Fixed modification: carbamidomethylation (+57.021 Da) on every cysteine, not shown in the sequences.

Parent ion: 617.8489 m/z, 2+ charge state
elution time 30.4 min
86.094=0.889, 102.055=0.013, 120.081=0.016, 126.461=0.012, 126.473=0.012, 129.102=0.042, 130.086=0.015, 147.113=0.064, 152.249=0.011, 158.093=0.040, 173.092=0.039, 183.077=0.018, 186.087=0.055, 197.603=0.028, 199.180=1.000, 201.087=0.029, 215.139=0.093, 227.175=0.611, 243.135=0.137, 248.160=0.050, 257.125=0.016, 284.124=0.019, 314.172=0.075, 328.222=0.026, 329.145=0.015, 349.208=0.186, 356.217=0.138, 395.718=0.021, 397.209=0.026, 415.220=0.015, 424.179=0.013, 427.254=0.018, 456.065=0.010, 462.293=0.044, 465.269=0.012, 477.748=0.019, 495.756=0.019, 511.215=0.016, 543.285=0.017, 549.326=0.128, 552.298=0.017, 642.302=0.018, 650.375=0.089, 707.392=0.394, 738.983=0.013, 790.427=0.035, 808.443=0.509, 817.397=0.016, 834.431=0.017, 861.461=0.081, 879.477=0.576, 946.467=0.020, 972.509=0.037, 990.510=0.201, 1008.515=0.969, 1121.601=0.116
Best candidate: ILEATGTSITTK
Match confidence: 99%
PTMs: none
Theoretical neutral mass: 1233.6816 Da
Precursor mass error: +1.3 ppm
Intensity explained: 94%
Backbone bonds with an ion: 11 of 11
Species: Sordaria macrospora
Observed mass: 1233.683 Da
Order not fixed by the main ion series: none
Ions assigned: a2 199.18; y10 1008.52; L/I immonium 86.09; b2 227.18; y9 879.48; y8 808.44; y7 707.39; y10-H2O 990.51; y3 349.21; b3 356.22; LE internal 243.14; y5 549.33; y11 1121.60; IT internal 215.14; y6 650.38; y9-H2O 861.46; LEA internal 314.17; y1 147.11; y2 248.16; y4 462.29; y1-H2O 129.10; AT internal 173.09; y8-H2O 790.43; EA internal 201.09; a3 328.22; y8-H2O²⁺ 395.72; y10-H2O²⁺ 495.76; EA-H2O internal 183.08; b4 427.25; y11-H2O²⁺ 552.30; LEAT internal 415.22; y1-NH3 130.09; E immonium 102.06

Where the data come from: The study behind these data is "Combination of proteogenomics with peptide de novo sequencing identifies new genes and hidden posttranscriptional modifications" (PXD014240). Organism of origin: Sordaria macrospora. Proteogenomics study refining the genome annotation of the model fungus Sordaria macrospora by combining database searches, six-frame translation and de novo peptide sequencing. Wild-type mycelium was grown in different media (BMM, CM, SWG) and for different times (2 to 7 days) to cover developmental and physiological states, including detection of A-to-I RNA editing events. Sample conditions: strain: R19027 (wild type); genotype: wild type; genome: PRJNA391581; material: mycelium; time: 7 days; medium: BMM liquid medium; method: trypsin digestion, pH 8. The peptides result from digestion with trypsin.